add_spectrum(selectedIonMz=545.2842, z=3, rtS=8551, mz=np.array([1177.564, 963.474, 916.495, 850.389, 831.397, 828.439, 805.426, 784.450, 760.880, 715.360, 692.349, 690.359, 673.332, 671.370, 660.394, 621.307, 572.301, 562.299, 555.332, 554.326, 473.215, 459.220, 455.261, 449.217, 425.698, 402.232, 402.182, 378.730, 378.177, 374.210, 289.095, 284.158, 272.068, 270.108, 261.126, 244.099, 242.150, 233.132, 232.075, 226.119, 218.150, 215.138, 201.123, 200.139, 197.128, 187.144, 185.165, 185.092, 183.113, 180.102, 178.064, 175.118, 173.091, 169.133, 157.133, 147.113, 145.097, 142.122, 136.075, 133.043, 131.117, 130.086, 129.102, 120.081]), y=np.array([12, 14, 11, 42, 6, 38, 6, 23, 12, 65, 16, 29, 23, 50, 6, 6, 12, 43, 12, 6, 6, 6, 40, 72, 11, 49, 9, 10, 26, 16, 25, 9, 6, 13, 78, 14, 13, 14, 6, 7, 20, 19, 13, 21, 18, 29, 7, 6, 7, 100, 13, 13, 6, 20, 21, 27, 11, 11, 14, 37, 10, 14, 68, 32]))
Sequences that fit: {"LTNKDVIC[Carbamidomethyl]QIAC[Carbamidomethyl]AK": "confident, 99%"}
Mods: carbamidomethylation on C8 and carbamidomethylation on C12
Bond coverage: 12 of 13
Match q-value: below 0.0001
Protein: Large ribosomal subunit protein uL18 (TRIADDRAFT_37180, B3RNF8)
Location: 55-68
Fragment ions:
129.102,y1-H2O
130.086,y1-NH3
133.043,C(cam) immonium
147.113,y1
187.144,a2
197.128,b2-H2O
200.139,y2-H2O
201.123,y2-NH3
215.138,b2
218.150,y2
378.177,y3
402.182,IC[Carbamidomethyl]Q internal
425.698,y7(2+)
449.217,y4
459.220,TNKD internal
473.215,C[Carbamidomethyl]QIA internal
562.299,y5
572.301,b5
671.370,b6
673.332,y6-NH3
690.359,y6
760.880,y13(2+)
784.450,b7
850.389,y7
963.474,y8
1177.564,y10

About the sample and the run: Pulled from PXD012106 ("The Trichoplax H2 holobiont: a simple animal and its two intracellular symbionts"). Organism of origin: Trichoplax sp. H2. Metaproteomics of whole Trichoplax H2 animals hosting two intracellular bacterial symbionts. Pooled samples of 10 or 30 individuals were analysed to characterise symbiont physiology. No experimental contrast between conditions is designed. Sample conditions: material: whole animals. Cleaved with trypsin. Spectra from Q Exactive, fragmentation method HCD.